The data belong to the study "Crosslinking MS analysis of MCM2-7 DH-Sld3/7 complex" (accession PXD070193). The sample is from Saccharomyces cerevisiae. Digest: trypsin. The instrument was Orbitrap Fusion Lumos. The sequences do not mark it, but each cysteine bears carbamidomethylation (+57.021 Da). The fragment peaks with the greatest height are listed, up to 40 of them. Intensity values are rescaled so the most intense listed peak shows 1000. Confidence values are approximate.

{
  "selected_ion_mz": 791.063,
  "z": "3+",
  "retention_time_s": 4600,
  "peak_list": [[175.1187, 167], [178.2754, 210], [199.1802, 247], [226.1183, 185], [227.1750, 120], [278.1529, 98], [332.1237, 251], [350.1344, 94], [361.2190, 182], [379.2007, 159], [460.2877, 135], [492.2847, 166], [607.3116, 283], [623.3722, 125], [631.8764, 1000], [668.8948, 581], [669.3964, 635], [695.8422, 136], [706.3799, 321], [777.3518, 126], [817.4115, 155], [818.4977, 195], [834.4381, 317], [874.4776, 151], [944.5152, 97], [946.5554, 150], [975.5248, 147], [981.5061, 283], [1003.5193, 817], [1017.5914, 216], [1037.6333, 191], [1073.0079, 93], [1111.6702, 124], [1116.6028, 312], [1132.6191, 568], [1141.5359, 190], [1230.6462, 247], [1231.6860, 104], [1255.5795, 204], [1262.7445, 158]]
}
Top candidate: IIFRENTELNCFQVDLTMK, almost certain
PTMs: only the fixed ones; Monoisotopic mass: 2370.1712 Da; Cleavages seen: 12 of 18; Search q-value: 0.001; Protein: Mitochondrial morphogenesis protein SLD7 (SLD7, Q08457); Location: 108-126; Precursor neutral mass: 2370.167 Da; Peptide ends: one end was not made by the enzyme; Stretches of unproven order: F3-T7, M18-K19
Fragment annotation: 278.1529 -> y2, 379.2007 -> y3, 492.2847 -> y4, 607.3116 -> y5, 706.3799 -> y6, 834.4381 -> y7, 981.5061 -> y8, 1141.5359 -> y9, 1255.5795 -> y10, 1073.0079 -> y17^2, 227.1750 -> b2, 874.4776 -> b7, 1003.5193 -> b8, 1116.6028 -> b9, 1230.6462 -> b10, 695.8422 -> b11^2, 817.4115 -> y7-NH3, 199.1802 -> a2, 975.5248 -> a8